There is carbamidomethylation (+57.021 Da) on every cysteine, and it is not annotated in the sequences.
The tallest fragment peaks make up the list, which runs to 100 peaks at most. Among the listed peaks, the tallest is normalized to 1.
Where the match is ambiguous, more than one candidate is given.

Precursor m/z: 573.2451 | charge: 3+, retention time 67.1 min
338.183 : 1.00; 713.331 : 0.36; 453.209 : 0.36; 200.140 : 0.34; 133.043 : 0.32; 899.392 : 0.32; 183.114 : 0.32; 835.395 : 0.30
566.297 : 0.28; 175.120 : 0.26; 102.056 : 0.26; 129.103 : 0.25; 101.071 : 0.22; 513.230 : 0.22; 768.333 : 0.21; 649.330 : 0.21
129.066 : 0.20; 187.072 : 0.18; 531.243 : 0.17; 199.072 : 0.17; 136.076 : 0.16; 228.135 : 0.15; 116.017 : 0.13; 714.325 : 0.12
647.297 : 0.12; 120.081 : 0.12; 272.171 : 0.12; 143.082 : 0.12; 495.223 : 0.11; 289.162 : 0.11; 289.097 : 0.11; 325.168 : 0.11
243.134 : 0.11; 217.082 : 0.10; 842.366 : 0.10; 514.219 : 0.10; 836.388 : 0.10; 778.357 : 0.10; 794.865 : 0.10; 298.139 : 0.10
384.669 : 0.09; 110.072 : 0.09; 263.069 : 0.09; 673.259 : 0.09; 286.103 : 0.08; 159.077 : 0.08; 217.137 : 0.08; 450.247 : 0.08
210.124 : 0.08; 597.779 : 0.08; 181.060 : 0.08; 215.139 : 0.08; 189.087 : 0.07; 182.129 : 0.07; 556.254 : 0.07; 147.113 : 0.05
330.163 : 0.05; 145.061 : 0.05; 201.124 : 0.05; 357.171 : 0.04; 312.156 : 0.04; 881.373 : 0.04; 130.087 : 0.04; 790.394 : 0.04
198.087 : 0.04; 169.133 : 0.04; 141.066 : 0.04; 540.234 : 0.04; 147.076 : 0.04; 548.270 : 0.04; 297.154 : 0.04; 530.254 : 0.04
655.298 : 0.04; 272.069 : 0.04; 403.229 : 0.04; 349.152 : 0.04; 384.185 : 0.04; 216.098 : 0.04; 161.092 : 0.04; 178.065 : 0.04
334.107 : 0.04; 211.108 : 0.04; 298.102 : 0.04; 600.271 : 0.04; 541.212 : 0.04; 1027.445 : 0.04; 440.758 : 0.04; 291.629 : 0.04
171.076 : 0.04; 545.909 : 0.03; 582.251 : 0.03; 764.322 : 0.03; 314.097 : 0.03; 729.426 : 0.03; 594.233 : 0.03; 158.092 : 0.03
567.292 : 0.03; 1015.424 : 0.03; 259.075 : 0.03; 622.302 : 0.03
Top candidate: QVSSECQGEM(ox)LDYR
How sure: 0.99
Elemental formula: C68H108N20O28S2; Theoretical neutral mass: 1716.7083 Da; Mass error: +3.0 ppm; Stretches of unproven order: Q1-V2, S3-E5
Fragment ions: 338.183 is y2, 713.331 is y5, 453.209 is y3, 200.140 is a2, 133.043 is imm C(cam), 899.392 is y7, 835.395 is y7-64, 566.297 is y4, 175.120 is y1, 102.056 is imm E, 101.071 is a1, 513.230 is b5-18, 649.330 is y5-64, 187.072 is GE internal, 531.243 is b5, 199.072 is SE-18 internal, 136.076 is imm Y, 228.135 is b2, 289.097 is CQ internal, 325.168 is y5-64(2+), 217.082 is SE internal, 842.366 is y6, 298.139 is b3-17, 673.259 is b6-18, 159.077 is GE-28 internal, 210.124 is b2-18, 189.087 is SE-28 internal, 357.171 is y5(2+), 881.373 is y7-18, 297.154 is b3-18, 384.185 is b4-18, 334.107 is GEM(ox) internal, 211.108 is b2-17, 1027.445 is y8, 158.092 is y1-17

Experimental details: Organism of origin: Homo sapiens. The sample: material: colorectal tissue, microdissected cells (FFPE); clinical group: adenoma. Proteins were cut into peptides with trypsin. Method used for fragmentation: HCD.